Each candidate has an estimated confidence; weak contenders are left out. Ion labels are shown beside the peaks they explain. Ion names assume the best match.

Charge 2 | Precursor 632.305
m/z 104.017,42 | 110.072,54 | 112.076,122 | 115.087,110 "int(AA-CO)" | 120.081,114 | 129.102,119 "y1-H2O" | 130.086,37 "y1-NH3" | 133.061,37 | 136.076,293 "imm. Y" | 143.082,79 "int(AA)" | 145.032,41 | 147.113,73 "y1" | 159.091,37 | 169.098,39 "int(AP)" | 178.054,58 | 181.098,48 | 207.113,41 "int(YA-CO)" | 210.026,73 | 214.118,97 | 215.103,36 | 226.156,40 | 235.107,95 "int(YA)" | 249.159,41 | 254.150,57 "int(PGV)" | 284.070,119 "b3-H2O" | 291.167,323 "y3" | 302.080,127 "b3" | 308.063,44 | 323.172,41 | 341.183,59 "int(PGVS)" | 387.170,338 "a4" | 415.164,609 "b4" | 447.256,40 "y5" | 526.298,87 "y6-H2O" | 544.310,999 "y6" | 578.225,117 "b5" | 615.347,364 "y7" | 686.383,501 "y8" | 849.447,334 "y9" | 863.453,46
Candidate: C[Pyro-carbamidomethyl]SALYAAPGVSGK
Assignment confidence: 70%
Alternative assignments: none of these - 30%

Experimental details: The digest was prepared with trypsin. The peptides were measured on Orbitrap Fusion. Fragment m/z values are singly charged equivalents where a charge could be assigned, and as recorded otherwise.